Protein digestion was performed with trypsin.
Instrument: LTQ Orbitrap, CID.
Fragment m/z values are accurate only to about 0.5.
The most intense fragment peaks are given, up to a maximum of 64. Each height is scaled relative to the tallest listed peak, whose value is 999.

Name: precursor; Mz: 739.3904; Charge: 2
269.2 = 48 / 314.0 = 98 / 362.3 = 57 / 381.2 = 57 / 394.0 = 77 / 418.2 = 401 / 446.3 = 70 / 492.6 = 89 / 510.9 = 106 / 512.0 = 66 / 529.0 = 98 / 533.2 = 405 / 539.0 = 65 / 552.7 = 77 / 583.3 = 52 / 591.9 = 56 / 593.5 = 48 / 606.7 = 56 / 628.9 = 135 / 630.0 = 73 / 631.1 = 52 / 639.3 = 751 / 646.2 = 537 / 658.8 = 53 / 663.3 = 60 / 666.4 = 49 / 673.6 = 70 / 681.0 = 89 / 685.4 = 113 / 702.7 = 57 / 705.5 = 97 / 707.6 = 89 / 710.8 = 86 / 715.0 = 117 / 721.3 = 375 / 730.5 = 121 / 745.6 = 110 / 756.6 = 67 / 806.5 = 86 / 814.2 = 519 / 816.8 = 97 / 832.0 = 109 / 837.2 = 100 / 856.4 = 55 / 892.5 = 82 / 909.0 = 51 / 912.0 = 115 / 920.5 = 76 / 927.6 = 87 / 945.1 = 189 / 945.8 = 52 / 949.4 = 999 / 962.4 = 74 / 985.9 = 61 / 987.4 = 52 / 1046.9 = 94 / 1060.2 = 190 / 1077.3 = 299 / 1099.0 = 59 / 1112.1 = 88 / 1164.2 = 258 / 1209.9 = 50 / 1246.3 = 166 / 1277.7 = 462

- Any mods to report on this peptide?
  No modification to report.

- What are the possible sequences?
  TVLSQGFVLDGEGR (confidence 99%)

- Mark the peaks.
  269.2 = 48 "?" / 314.0 = 98 "b3+" / 362.3 = 57 "?" / 381.2 = 57 "?" / 394.0 = 77 "?" / 418.2 = 401 "y4+" / 446.3 = 70 "?" / 492.6 = 89 "?" / 510.9 = 106 "b5-H2O+" / 512.0 = 66 "?" / 529.0 = 98 "b5+" / 533.2 = 405 "y5+" / 539.0 = 65 "y10++" / 552.7 = 77 "?" / 583.3 = 52 "?" / 591.9 = 56 "?" / 593.5 = 48 "?" / 606.7 = 56 "?" / 628.9 = 135 "?" / 630.0 = 73 "?" / 631.1 = 52 "?" / 639.3 = 751 "y12++" / 646.2 = 537 "y6+" / 658.8 = 53 "?" / 663.3 = 60 "?" / 666.4 = 49 "?" / 673.6 = 70 "?" / 681.0 = 89 "?" / 685.4 = 113 "?" / 702.7 = 57 "?" / 705.5 = 97 "?" / 707.6 = 89 "?" / 710.8 = 86 "?" / 715.0 = 117 "?" / 721.3 = 375 "?" / 730.5 = 121 "?" / 745.6 = 110 "?" / 756.6 = 67 "?" / 806.5 = 86 "?" / 814.2 = 519 "b8-H2O+" / 816.8 = 97 "?" / 832.0 = 109 "?" / 837.2 = 100 "?" / 856.4 = 55 "?" / 892.5 = 82 "?" / 909.0 = 51 "?" / 912.0 = 115 "?" / 920.5 = 76 "?" / 927.6 = 87 "?" / 945.1 = 189 "b9+" / 945.8 = 52 "?" / 949.4 = 999 "y9+" / 962.4 = 74 "?" / 985.9 = 61 "?" / 987.4 = 52 "?" / 1046.9 = 94 "?" / 1060.2 = 190 "b10+ or y10-NH3+" / 1077.3 = 299 "y10+" / 1099.0 = 59 "?" / 1112.1 = 88 "?" / 1164.2 = 258 "y11+" / 1209.9 = 50 "?" / 1246.3 = 166 "b12+" / 1277.7 = 462 "y12+"

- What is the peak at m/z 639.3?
  The ion observed at m/z 639.3 is y12++. It represents the last 12 residues (LSQGFVLDGEGR), charge 2+.

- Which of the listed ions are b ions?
  b3, b5, b9 and b12.

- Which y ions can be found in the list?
  y4, y5, y6, y9, y10, y11 and y12.

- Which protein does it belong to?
  Isoleucine--tRNA ligase (ileS, A0A2T5IR36), residues 579 to 592.